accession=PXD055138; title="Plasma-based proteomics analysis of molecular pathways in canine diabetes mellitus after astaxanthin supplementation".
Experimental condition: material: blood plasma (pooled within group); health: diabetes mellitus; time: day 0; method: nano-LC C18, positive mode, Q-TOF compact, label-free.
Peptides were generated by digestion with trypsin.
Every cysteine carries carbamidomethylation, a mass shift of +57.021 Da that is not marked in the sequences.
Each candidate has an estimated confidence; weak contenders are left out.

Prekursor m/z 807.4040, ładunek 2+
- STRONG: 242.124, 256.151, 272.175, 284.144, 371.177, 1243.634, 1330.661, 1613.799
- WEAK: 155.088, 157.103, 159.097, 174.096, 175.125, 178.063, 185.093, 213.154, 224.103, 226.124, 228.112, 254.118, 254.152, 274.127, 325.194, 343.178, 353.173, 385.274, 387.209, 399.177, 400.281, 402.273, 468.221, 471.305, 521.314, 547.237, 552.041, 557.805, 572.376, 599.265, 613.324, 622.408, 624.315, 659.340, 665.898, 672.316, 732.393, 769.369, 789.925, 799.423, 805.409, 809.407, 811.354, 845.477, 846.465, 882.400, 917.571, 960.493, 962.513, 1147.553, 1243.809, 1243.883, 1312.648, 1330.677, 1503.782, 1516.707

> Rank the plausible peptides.
  PWSPGEDICTAKPR (prob. 99%)

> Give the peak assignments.
- y1, 175.125
- int(SP), 185.093
- a2, 256.151
- y2, 272.175
- int(WS), 274.127
- b2, 284.144
- a3, 343.178
- b3-H2O, 353.173
- b3, 371.177
- y3, 400.281
- b4, 468.221
- y4, 471.305
- y5, 572.376
- y11-H2O²⁺, 613.324
- y6, 732.393
- y7, 845.477
- b8, 882.400
- y8, 960.493
- y11, 1243.634
- y12-H2O, 1312.648
- y12, 1330.661
- y13, 1516.707
- precursor, 1613.799

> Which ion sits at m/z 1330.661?
m/z 1330.661 is due to y12, that is, the last 12 residues (SPGEDICTAKPR), charge 1+.

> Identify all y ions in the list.
y1, y2, y3, y4, y5, y6, y7, y8, y11, y12 and y13.